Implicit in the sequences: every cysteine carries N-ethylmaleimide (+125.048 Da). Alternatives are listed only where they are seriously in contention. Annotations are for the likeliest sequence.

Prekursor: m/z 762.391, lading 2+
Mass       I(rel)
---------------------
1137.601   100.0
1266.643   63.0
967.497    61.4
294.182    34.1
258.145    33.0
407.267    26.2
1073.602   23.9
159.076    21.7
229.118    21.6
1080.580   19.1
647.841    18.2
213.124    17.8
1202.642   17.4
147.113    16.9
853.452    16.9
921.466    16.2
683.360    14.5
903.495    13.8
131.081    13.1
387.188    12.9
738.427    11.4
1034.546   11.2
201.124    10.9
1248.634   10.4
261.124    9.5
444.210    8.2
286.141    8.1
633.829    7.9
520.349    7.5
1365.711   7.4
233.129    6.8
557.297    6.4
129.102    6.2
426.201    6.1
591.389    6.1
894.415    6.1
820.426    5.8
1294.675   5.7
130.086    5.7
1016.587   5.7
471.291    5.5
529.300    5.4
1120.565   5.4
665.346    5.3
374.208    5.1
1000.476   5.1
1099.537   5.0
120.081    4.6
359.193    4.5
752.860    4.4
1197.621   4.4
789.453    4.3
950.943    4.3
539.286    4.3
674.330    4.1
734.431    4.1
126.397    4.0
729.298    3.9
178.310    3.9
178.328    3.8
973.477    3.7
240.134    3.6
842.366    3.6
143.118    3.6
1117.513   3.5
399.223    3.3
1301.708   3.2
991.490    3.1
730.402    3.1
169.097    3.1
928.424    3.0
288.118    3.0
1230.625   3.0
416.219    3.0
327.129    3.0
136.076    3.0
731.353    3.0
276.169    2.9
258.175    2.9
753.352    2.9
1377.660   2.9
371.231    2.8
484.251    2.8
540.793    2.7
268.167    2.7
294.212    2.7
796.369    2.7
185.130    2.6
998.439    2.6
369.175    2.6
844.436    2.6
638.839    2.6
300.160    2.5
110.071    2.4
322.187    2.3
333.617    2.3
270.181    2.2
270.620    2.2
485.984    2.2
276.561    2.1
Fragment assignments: 120.081 Imm-F; 129.102 y1-H2O; 130.086 y1-NH3; 131.081 a2; 147.113 y1; 159.076 b2; 185.130 int. AL; 201.124 int. VE-CO; 229.118 int. VE; 240.134 b3-H2O; 258.145 b3; 276.169 y2-H2O; 286.141 int. VEG; 294.182 y2; 359.193 a4; 369.175 b4-H2O; 387.188 b4; 399.223 int. VEGL; 407.267 y3; 426.201 b5-H2O; 444.210 b5; 484.251 y8^2; 520.349 y4; 529.300 a6; 539.286 b6-H2O; 540.793 y9^2; 557.297 b6; 591.389 y5; 633.829 y11^2; 683.360 y12^2; 738.427 y6; 789.453 y7-CH4SO; 853.452 y7; 903.495 y8-CH4SO; 967.497 y8; 1016.587 y9-CH4SO; 1073.602 y10-CH4SO; 1080.580 y9; 1117.513 b11; 1120.565 y10-NH3; 1137.601 y10; 1202.642 y11-CH4SO; 1248.634 y11-H2O; 1266.643 y11; 1301.708 y12-CH4SO; 1365.711 y12
First choice: SAVEGLNDM[Oxidation]ALLFK
Confidence: high, 99%
Could also be: -
Intensity explained: 73% | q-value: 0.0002 | Observed mass: 1522.767 Da

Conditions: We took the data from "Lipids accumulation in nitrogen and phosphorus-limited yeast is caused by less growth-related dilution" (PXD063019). The study's record names Yarrowia lipolytica and Rhodotorula toruloides. Sample conditions: strain: IFO0880; material: cells; method: label-free data-dependent acquisition, Orbitrap Fusion Lumos. Proteins were proteolysed with trypsin. The data were collected using HCD fragmentation.